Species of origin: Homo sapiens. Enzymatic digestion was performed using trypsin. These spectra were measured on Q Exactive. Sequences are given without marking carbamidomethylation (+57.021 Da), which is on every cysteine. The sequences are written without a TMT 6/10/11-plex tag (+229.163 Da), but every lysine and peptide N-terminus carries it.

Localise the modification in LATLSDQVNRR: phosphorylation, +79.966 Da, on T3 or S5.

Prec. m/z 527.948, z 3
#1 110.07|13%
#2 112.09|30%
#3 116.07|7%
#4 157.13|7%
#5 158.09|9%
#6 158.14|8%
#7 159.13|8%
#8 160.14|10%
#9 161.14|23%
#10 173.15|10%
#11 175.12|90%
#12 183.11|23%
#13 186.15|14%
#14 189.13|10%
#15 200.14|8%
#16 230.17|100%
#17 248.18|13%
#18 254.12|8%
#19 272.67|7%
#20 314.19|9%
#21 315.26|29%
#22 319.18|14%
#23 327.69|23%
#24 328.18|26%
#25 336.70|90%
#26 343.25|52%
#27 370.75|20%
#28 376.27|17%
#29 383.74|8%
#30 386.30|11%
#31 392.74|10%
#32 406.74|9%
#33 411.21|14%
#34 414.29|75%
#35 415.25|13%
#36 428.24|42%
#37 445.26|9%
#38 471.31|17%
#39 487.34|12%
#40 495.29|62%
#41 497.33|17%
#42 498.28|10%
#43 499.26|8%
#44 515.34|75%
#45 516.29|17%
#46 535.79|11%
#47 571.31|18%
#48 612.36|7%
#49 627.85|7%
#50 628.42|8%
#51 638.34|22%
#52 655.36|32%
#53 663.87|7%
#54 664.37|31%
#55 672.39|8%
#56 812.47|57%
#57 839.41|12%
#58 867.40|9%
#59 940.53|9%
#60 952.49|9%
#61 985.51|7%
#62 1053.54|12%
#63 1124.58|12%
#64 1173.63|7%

For b3 at 515.34 and b4 at 628.42, S5 gives a match and placement on T3 gives none. LATLS[Phospho]DQVNRR, modified at S5.

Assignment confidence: high
Assignments:
112.09: imm R-17
158.09: y1-17
175.12: y1
230.17: tag ion
272.67: y4(2+)
314.19: y2-17
315.26: a1
328.18: y5-17(2+)
336.70: y5(2+)
343.25: b1
386.30: a2
414.29: b2
428.24: y3-17
445.26: y3
487.34: a3
495.29: prec-98(3+)
497.33: b3-18
498.28: int QVNR
515.34: b3
535.79: y9-98(2+)
571.31: y10-98(2+)
628.42: b4
655.36: y5-17
672.39: y5
812.47: b6-98
940.53: b7-98